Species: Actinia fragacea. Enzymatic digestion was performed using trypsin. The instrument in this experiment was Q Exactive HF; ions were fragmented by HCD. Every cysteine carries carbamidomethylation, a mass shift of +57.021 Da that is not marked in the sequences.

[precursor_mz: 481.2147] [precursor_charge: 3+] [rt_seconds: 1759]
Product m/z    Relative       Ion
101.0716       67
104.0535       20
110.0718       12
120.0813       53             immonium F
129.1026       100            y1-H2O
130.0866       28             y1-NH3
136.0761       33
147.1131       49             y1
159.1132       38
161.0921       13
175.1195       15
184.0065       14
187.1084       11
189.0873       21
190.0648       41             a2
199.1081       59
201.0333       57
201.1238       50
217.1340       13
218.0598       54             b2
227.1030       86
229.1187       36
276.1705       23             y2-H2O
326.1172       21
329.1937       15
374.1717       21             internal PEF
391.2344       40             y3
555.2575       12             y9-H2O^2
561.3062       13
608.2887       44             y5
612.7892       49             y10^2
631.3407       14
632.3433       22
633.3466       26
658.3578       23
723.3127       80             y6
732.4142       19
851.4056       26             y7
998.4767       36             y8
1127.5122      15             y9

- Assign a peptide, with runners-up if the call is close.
  GCPEFKDGCPFK
How sure: secure, 99%